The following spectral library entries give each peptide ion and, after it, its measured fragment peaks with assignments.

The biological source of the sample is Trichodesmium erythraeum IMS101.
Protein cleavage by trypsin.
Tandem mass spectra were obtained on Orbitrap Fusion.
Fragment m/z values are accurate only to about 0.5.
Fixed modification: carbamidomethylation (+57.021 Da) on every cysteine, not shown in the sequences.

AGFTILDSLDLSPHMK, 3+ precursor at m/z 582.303
129.18 / 148
137.60 / 132
147.16 / 125 [y1+]
185.13 / 283
187.14 / 805
199.12 / 335
201.17 / 243
215.12 / 350
227.15 / 435
229.09 / 193
231.15 / 185
235.15 / 296
249.18 / 128
269.12 / 135
278.20 / 144 [y2+]
288.14 / 205
296.24 / 154
298.15 / 143
306.17 / 170
307.24 / 232
314.19 / 152
316.11 / 247
326.21 / 210
344.18 / 128
355.20 / 159
359.20 / 231 [b4-H2O+]
366.18 / 150
391.15 / 126
399.20 / 182
401.21 / 129
409.20 / 209
415.20 / 346 [y3+]
427.21 / 231
431.18 / 231
444.26 / 152
454.28 / 135
494.27 / 137 [y4-H2O+]
496.26 / 129
512.30 / 999 [y4+]
513.23 / 275 [y4+ M+1]
545.21 / 130
550.22 / 128
567.31 / 148
577.23 / 283
599.27 / 546 [y5+]
600.32 / 132 [y5+ M+1]
712.34 / 520 [y6+]
713.42 / 194 [y6+ M+1]
724.33 / 140
731.40 / 171
811.36 / 148
827.37 / 837 [y7+]
828.37 / 330 [y7+ M+1]
940.47 / 189 [y8+]
1018.44 / 266
1019.44 / 168
1027.49 / 278 [y9+]
1028.47 / 200 [y9+ M+1]
1089.46 / 373
1090.44 / 193
1142.51 / 555 [y10+]
1143.48 / 296 [y10+ M+1]
1255.56 / 359 [y11+]
1256.56 / 290 [y11+ M+1]
Confidence in the match: confident, 99%

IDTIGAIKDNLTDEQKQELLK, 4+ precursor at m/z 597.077
129.15 / 591 [y1-H2O+]
130.23 / 322
147.14 / 370 [y1+]
171.10 / 325
187.21 / 821 [y3++]
201.14 / 434 [a2+]
217.14 / 264
229.10 / 492 [b2+]
230.12 / 264
242.19 / 255 [y2-H2O+]
312.15 / 265 [b3-H2O+]
330.22 / 270 [b3+]
343.17 / 272
357.23 / 255
418.21 / 999
419.23 / 289
435.22 / 267
458.23 / 240
459.15 / 238
499.25 / 310
502.26 / 304 [y4+]
519.28 / 300
584.29 / 383
585.33 / 230
600.32 / 256
612.36 / 297 [y5-H2O+]
616.24 / 240 [y10++]
620.32 / 269
630.33 / 252 [y5+]
646.78 / 248
648.28 / 397
648.62 / 475 [y17+++]
648.98 / 391
685.97 / 256 [b13++]
712.31 / 419
713.35 / 324
720.27 / 449
721.35 / 526
730.37 / 247 [y12++]
746.34 / 280
747.30 / 263
748.34 / 238
758.43 / 730 [y6+]
758.84 / 230
787.39 / 359 [y13++]
787.87 / 285
788.36 / 412
792.38 / 618
793.39 / 297
834.38 / 238
842.42 / 264 [y14-H2O++]
842.96 / 236
851.41 / 501
851.92 / 527 [y14++]
907.99 / 325 [y15++]
908.49 / 271
928.47 / 349
971.99 / 387
972.43 / 576 [y17++]
972.92 / 482
1070.53 / 360
1130.57 / 478 [y9+]
1231.58 / 311 [y10+]
1232.69 / 254 [y10+ M+1]
Confidence in the match: confident, 99%

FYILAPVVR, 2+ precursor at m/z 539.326
136.08 / 704 [Y immonium]
137.36 / 192
141.11 / 741
143.16 / 174
147.08 / 196
149.04 / 162
159.08 / 268
167.15 / 171
170.04 / 228
173.10 / 186
175.08 / 324 [y1+]
183.18 / 178
197.15 / 193
199.22 / 273
211.13 / 335
223.09 / 244
224.01 / 175
227.14 / 270
254.13 / 405
272.16 / 320
282.13 / 333
283.09 / 898 [a2+]
284.08 / 307
300.17 / 298
300.95 / 359
302.03 / 182
310.21 / 183
311.16 / 416 [b2+]
317.15 / 179
351.21 / 999
352.16 / 252
379.19 / 433
380.16 / 217
381.18 / 230
401.07 / 222
417.11 / 254
417.97 / 175
420.73 / 175
426.25 / 200
449.62 / 178
453.28 / 276 [y4-NH3+]
470.23 / 552 [y4+]
484.14 / 179
486.14 / 163
487.28 / 222
494.19 / 321
503.16 / 176
505.13 / 328
515.34 / 338
535.22 / 188
541.37 / 776 [y5+]
554.44 / 169
591.33 / 175
607.36 / 275
654.35 / 724 [y6+]
655.38 / 232 [y6+ M+1]
727.42 / 426
767.49 / 869 [y7+]
768.45 / 276 [y7+ M+1]
840.44 / 299
841.49 / 221
953.56 / 198
1024.58 / 353
1025.60 / 474
Confidence in the match: confident, 99%